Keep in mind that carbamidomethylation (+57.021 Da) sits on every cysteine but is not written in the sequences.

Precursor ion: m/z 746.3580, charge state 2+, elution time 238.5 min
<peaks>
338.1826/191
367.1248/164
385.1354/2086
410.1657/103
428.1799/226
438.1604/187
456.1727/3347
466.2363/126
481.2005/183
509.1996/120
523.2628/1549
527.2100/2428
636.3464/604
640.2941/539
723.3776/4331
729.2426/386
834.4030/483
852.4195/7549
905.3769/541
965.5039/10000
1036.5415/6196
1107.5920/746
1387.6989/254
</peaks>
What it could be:
* [Gln->pyro-Glu]-QGTDAALESIGQYR (prob. 99%)
Chemical formula: C63H98N18O24; Matched intensity: 95%; Cleavages seen: 9 of 13; Precursor neutral mass: 1490.701 Da; Residues whose order the peaks leave open: Q1-D4, Y13-R14
Annotated peaks:
y2	338.1826
y3	466.2363
y4	523.2628
y5	636.3464
y6	723.3776
y7	852.4195
y8	965.5039
y9	1036.5415
b4	385.1354
b5	456.1727
b6	527.2100
b7	640.2941
y7-H2O	834.4030
b4-H2O	367.1248
b5-H2O	438.1604
b6-H2O	509.1996
a5	428.1799

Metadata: Sampled organism(s): Physcomitrium patens. Peptides were generated by digestion with trypsin. Instrument for these spectra: LTQ Orbitrap Velos.